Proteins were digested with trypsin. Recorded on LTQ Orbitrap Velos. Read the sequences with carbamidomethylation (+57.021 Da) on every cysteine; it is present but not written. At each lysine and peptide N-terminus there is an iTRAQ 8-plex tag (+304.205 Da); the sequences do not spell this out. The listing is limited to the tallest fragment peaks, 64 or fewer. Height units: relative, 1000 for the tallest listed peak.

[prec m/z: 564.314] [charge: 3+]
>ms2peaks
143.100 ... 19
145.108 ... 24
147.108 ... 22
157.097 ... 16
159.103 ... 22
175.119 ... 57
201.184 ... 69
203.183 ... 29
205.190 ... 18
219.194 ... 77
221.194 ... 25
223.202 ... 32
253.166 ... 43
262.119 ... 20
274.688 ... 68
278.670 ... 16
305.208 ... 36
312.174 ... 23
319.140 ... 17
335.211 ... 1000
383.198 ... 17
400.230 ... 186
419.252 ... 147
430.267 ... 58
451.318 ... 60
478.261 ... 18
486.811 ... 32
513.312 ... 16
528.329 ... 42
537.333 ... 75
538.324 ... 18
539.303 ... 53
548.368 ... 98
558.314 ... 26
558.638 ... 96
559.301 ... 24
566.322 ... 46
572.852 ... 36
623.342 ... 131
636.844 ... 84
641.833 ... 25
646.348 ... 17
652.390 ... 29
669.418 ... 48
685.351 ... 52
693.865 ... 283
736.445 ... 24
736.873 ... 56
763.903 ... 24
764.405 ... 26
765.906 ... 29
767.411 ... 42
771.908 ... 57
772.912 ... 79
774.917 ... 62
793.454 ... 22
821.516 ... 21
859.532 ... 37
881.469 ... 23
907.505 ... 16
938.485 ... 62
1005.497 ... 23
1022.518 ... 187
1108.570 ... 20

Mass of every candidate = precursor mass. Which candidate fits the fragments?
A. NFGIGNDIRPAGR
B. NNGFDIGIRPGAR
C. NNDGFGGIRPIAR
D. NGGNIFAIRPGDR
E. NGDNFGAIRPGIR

Answer: A
Ion matches (b and y): 14 for A, 9 for B, 3 for C, 4 for D and 3 for E.

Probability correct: 99%
Fragment matches:
y6++: 335.211
b7+: 1022.518
y4+: 400.230
b1+: 419.252
b3+: 623.342
precursor-NH3+++: 558.638
y12++: 636.844
y9-NH3+: 938.485
y1+: 175.119
y5-NH3+: 539.303
y6+: 669.418
b2+: 566.322
y7-NH3+: 767.411
y6-NH3+: 652.390
precursor-H2O+++: 558.314
y8-NH3+: 881.469
b7-NH3+: 1005.497
b5+: 793.454
y11-NH3+: 1108.570
y9++: 478.261
a2+: 538.324
b9++: 646.348
y4-NH3+: 383.198
y5++: 278.670
b6+: 907.505